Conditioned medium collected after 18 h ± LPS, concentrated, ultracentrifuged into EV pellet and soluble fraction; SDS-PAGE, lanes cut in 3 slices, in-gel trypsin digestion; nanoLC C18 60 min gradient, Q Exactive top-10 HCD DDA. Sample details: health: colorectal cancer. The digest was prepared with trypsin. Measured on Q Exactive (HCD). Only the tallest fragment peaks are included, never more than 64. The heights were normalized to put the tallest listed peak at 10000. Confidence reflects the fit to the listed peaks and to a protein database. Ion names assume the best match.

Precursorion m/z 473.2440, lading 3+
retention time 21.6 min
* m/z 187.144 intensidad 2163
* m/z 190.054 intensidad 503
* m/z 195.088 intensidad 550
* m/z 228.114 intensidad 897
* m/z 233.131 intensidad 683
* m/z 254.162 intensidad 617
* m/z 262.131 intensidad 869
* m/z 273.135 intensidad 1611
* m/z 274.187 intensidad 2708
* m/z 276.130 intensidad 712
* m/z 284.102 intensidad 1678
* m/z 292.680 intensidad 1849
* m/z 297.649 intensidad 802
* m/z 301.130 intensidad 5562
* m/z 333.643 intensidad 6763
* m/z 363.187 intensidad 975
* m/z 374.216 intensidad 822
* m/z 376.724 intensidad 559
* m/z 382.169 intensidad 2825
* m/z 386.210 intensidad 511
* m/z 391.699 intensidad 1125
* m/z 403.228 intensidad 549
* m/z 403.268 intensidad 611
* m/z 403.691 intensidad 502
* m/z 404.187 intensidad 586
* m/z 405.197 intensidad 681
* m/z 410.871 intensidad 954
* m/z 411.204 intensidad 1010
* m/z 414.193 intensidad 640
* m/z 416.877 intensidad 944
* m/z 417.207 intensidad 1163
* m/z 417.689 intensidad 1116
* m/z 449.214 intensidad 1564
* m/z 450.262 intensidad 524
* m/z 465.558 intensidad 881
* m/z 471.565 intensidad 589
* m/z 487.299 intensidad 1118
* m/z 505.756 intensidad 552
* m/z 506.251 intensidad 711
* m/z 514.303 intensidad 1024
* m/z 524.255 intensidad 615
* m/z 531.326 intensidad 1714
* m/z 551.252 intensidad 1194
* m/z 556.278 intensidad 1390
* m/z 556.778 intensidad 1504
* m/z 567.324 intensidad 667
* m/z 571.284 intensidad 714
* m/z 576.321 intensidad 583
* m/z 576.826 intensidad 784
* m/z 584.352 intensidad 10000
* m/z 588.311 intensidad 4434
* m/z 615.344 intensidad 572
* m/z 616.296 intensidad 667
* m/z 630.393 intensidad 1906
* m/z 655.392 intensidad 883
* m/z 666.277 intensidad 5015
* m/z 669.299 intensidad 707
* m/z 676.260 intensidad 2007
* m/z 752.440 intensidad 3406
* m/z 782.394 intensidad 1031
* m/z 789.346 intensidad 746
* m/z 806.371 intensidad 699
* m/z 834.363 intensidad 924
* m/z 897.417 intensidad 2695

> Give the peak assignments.
374.216 = y(3) +QAR, 487.299 = y(4) +L, 584.352 = y(5) +P, 292.680 = y(5)^2, 655.392 = y(6) +A, 752.440 = y(7) +P, 376.724 = y(7)^2, 254.162 = b(2) +RP, 414.193 = b(3) +C[+57.0215], 551.252 = b(4) +H, 276.130 = b(4)^2, 666.277 = b(5) +D, 333.643 = b(5)^2, 382.169 = b(6)^2 +P, 834.363 = b(7) +A, 417.689 = b(7)^2, 567.324 = y(5)-NH3, 806.371 = a(7)

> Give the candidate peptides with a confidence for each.
1. RPC[+57.0215]HDPAPLQAR (prob. 99%)